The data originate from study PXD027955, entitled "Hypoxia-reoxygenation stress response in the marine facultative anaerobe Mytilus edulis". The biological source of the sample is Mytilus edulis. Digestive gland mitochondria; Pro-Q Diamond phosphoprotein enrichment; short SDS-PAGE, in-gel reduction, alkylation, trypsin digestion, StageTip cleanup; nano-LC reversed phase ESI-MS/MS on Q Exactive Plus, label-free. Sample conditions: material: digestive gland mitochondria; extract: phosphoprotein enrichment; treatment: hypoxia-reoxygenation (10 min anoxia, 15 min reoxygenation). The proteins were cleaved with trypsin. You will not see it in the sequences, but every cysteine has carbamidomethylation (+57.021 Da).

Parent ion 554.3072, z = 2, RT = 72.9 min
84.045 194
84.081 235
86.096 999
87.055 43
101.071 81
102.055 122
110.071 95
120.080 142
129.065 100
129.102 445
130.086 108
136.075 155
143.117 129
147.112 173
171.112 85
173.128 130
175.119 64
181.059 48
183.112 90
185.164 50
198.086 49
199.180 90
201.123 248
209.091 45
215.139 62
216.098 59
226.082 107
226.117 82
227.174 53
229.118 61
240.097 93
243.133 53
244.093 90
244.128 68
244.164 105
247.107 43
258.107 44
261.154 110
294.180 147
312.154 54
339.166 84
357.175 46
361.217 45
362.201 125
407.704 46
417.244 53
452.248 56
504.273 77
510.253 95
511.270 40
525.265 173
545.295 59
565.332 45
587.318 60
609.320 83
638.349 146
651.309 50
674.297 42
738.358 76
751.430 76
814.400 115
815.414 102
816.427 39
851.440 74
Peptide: QDILLYTNK - 0.99
Elemental formula: C50H82N12O16 | Monoisotopic mass: 1106.5972 Da | Mass error: +2.4 ppm | Intensity explained: 53% | Protein: Transmembrane protein 223 (MEDL_64887, A0A8S3V712) | Measured neutral mass: 1106.600 Da | Order taken from the database: Q1-D2
Peak assignments: 84.045 = Imm-Q-NH3; 84.081 = Imm-K-NH3; 86.096 = Imm-L/I; 87.055 = Imm-N; 101.071 = a1; 129.102 = y1-H2O; 130.086 = y1-NH3; 136.075 = Imm-Y; 147.112 = y1; 216.098 = a2; 226.082 = b2-H2O; 244.093 = b2; 244.128 = y2-NH3; 261.154 = y2; 339.166 = b3-H2O; 357.175 = b3; 362.201 = y3; 452.248 = b4-H2O; 525.265 = y4; 545.295 = precursor-H2O²⁺; 565.332 = b5-H2O; 638.349 = y5; 751.430 = y6